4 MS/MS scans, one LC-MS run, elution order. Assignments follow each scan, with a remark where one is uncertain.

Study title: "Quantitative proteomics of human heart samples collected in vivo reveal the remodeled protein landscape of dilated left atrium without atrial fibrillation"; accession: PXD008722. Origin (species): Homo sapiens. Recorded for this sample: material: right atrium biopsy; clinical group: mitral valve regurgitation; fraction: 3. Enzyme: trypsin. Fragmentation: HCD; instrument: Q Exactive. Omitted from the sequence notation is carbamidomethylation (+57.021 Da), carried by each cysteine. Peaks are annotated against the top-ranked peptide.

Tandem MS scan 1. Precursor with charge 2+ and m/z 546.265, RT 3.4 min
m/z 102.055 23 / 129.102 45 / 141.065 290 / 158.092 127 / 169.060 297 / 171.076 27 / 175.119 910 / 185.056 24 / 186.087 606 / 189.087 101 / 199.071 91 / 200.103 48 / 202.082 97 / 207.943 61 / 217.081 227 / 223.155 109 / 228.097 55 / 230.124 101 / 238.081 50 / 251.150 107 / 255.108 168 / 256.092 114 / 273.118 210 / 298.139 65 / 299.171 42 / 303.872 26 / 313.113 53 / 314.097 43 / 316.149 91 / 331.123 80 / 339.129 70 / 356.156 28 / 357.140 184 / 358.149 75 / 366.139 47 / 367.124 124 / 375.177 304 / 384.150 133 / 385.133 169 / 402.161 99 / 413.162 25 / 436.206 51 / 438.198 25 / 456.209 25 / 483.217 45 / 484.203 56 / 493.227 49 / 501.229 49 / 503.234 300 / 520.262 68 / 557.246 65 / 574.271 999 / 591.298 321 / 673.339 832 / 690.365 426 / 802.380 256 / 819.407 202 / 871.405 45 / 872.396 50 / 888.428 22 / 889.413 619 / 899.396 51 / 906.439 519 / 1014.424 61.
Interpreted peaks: nothing assigned
Sequence: no confident match

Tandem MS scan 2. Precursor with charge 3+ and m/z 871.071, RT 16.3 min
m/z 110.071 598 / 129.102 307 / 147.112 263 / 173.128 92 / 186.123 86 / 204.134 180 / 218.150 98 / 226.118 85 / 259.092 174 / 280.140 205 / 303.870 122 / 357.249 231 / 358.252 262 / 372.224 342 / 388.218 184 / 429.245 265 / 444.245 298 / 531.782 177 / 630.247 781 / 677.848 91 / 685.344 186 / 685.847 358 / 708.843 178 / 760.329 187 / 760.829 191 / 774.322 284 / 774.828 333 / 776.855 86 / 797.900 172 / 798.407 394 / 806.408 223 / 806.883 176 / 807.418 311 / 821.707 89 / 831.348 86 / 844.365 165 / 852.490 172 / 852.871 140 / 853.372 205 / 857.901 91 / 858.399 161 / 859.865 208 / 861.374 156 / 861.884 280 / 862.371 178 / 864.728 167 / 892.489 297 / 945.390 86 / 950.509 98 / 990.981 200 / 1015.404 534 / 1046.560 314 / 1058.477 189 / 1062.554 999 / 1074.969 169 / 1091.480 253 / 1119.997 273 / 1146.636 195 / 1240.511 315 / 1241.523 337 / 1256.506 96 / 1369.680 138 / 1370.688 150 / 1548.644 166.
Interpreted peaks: nothing assigned
Sequence: none found

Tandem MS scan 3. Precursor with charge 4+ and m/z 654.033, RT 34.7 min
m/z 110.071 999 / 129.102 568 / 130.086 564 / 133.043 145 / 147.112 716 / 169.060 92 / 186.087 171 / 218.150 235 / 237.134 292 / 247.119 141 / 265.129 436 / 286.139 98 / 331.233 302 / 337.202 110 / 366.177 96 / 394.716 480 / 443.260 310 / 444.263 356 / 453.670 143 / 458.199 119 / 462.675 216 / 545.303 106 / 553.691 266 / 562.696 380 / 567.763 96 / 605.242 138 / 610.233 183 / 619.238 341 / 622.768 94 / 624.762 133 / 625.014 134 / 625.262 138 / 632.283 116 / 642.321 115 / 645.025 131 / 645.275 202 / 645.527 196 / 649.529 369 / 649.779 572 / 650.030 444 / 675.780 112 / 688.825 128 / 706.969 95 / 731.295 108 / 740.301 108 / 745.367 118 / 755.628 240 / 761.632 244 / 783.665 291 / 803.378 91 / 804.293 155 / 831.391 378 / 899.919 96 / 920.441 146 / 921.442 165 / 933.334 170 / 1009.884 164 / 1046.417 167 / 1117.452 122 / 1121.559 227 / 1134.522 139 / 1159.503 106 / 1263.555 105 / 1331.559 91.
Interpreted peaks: nothing assigned
Sequence: none found

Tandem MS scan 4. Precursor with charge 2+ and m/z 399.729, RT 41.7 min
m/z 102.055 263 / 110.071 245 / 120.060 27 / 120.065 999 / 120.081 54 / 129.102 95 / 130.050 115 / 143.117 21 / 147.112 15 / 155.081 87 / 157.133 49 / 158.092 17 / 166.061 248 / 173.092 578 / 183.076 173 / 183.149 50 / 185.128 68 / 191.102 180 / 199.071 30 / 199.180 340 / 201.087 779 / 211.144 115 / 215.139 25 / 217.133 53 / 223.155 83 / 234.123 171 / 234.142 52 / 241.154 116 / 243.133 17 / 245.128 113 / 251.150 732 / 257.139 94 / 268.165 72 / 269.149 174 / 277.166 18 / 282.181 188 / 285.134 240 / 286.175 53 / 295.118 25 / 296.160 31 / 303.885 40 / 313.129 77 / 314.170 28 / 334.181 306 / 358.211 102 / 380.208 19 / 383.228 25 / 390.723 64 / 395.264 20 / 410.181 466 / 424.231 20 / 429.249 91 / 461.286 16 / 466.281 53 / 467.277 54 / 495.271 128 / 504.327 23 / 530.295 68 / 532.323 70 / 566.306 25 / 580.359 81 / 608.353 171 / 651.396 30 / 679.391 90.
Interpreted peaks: nothing assigned
Sequence: no reliable match